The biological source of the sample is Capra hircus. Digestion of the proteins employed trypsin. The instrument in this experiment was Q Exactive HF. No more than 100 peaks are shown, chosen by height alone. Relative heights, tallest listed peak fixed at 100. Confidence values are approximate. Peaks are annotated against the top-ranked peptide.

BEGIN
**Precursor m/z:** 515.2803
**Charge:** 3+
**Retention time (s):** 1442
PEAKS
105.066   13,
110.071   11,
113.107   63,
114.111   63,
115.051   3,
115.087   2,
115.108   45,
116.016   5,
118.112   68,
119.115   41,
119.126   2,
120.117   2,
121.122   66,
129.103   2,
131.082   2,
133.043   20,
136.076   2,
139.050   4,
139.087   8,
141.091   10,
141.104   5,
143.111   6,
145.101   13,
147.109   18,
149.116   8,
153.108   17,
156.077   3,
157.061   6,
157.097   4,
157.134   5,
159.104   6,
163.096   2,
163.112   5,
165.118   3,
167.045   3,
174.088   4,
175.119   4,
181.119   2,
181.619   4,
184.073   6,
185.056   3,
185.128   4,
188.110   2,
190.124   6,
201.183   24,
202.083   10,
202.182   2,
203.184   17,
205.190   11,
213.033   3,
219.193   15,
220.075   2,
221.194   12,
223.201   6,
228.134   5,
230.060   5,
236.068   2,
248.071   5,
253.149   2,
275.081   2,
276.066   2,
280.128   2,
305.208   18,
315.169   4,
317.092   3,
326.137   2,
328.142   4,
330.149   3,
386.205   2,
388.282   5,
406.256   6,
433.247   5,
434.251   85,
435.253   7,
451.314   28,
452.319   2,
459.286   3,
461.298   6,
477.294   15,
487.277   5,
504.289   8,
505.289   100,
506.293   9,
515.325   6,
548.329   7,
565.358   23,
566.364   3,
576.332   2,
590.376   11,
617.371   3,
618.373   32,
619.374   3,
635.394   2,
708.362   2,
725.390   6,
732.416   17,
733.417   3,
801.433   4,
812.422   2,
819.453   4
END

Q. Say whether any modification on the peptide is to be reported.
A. Yes - an iTRAQ 8-plex tag on the N-terminus, carbamidomethylation on C6 and an iTRAQ 8-plex tag on K8.

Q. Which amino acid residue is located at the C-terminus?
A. It is lysine (K).

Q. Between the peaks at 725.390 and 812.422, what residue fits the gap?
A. The distance between the peaks is 87.032, which fits the residue mass of serine (S), 87.032.

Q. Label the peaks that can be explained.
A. y1 451.314, y2 565.358, y3 725.390, y4 812.422, b1 434.251, b2 505.289, b3 618.373, b4 732.416, b5 819.453, y2-17 548.329, y3-17 708.362, b2-18 487.277, b5-18 801.433, a1 406.256, a2 477.294, a3 590.376, AL-28 internal 157.134, NS-28 internal 174.088, NS-18 internal 184.073, AL internal 185.128, NS internal 202.083, SC(cam)-28 internal 220.075, LN internal 228.134, SC(cam)-18 internal 230.060, SC(cam) internal 248.071, C(cam)N internal 275.081, imm(C(cam)) 133.043, reporter 113.107, reporter 114.111, reporter 115.108, reporter 118.112, reporter 119.115, reporter 120.117, reporter 121.122, b1 isotope 435.253, y1 isotope 452.319, b2 isotope 506.293, y2 isotope 566.364, b3 isotope 619.374, b4 isotope 733.417

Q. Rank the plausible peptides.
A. (itraq8)-EALNSC(cam)NK(itraq8)
Estimated probability: 0.99

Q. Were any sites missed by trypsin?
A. None.

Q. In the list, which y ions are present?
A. y1, y2, y3 and y4.

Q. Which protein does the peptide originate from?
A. Nucleolin (NCL, A0A452E5S8), residues 495 to 502 (other genes whose proteins hold it: 4).